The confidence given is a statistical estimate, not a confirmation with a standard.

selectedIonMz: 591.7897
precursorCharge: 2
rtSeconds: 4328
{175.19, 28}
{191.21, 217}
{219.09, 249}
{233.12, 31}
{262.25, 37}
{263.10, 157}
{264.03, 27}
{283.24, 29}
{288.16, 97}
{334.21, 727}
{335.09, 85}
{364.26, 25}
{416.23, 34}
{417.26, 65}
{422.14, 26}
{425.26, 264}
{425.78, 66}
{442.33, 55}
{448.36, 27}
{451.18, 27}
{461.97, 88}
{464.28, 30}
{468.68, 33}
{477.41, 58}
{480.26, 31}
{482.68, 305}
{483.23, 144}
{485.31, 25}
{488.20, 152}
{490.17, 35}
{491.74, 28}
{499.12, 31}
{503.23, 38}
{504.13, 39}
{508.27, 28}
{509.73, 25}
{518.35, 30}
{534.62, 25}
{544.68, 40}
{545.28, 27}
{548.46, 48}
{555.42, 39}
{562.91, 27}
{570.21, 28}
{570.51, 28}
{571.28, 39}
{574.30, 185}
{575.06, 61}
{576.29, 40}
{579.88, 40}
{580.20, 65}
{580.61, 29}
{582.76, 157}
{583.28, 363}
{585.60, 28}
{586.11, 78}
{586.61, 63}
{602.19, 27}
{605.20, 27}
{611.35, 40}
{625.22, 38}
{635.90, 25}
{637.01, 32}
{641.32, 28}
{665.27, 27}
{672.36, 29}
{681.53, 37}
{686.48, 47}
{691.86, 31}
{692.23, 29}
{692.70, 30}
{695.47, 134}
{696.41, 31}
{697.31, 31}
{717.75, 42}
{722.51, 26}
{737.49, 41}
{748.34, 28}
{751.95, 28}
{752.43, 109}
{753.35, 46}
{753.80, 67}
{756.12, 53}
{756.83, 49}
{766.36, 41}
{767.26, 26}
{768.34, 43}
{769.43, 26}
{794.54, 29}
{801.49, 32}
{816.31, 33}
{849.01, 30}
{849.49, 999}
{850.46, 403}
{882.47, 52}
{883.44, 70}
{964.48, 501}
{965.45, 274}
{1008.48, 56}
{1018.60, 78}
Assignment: AFDPYTAEIR (almost certain, 99%)
Chemical formula: C54H79N13O17
Monoisotopic mass: 1181.5717 Da
Mass error: -5.8 ppm
Explained intensity: 59%
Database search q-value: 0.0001
Measured neutral mass: 1181.565 Da
Identified fragments: 175.19 y_1+, 191.21 a_2+, 219.09 b_2+, 288.16 y_2+, 334.21 b_3+, 417.26 y_3+, 425.26 y_7++, 482.68 y_8++, 488.20 y_4+, 583.28 precursor-H2O++, 695.47 b_6+, 696.41 b_6+ M+1, 748.34 b_7-H2O+, 752.43 y_6+, 753.35 y_6+ M+1, 766.36 b_7+, 767.26 b_7+ M+1, 849.49 y_7+, 850.46 y_7+ M+1, 964.48 y_8+, 965.45 y_8+ M+1, 1008.48 b_9+

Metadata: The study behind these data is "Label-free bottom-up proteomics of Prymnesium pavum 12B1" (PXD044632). The sample was obtained from Prymnesium parvum. Conditions of this sample: strain: 12B1; material: lyophilized cell pellet; extract: tryptic peptides (urea/SDS lysate). Proteins were cut into peptides with trypsin. Run on Orbitrap Fusion, fragmented with CID. Expect fragment mass errors of up to 0.5 m/z.